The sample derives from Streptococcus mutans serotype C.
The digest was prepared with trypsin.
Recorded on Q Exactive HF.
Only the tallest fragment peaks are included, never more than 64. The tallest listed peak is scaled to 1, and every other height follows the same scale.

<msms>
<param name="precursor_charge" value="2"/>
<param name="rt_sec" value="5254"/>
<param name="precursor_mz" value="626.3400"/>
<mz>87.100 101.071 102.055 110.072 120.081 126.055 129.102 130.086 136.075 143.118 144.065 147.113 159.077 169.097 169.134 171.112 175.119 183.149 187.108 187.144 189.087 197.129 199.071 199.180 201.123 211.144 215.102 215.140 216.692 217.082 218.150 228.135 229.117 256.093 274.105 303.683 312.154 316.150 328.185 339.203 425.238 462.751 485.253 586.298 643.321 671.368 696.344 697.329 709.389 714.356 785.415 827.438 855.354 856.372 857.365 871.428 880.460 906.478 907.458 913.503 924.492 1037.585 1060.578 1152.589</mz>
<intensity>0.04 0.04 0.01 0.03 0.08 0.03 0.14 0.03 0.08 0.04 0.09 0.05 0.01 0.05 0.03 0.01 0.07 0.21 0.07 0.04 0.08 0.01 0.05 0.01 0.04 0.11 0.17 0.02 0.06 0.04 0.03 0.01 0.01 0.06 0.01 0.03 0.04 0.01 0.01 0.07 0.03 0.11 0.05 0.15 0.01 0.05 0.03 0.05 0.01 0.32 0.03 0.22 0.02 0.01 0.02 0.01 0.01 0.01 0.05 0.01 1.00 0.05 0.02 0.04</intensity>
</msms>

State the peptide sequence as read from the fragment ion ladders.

Precursor (2+) at m/z 626.3400: neutral mass 1250.665 Da.

y series, reading in from the C-terminus, initial value water plus a proton (19.018):
y1 175.119: +156.101 = R
y3 485.253: +310.134 = a gap that could be F + Y
y4 586.298: +101.045 = T
y5 714.356: +128.058 = Q
y6 827.438: +113.082 = L/I
y7 924.492: +97.054 = P
y8 1037.585: +113.093 = L/I
Subtract the last y ion from the whole peptide (MH+): 214.09 = a gap that could be D + V

The b series is read from the N-terminus and starts from a proton (1.007):
b2 215.102: +214.095 = a gap that could be D + V
b3 328.185: +113.083 = L/I
b4 425.238: +97.053 = P

Reading, N- to C-terminus: <gap 214.095>LPLQT<gap 310.134>R (unresolved stretches are given as masses). Read L as L or I.

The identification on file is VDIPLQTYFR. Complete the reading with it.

VD weighs 214.095, for the gap of 214.095.
YF weighs 310.132, for the gap of 310.134.
Whole peptide: calculated 1250.666 Da, measured 1250.665.

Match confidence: confident
Interpreted peaks:
y(1): 175.119
y(3): 485.253
y(4): 586.298
y(5): 714.356
y(6): 827.438
y(7): 924.492
y(7)++: 462.751
y(8): 1037.585
b(2): 215.102
b(3): 328.185
b(4): 425.238
y(5)-H2O: 696.344
y(5)-NH3: 697.329
y(7)-H2O: 906.478
y(7)-NH3: 907.458
a(2): 187.108
int(IP-CO): 183.149
int(DI-CO): 201.123
int(IP): 211.144
int(DI): 229.117
int(PLQ): 339.203
imm Q: 101.071
imm F: 120.081
imm Y: 136.075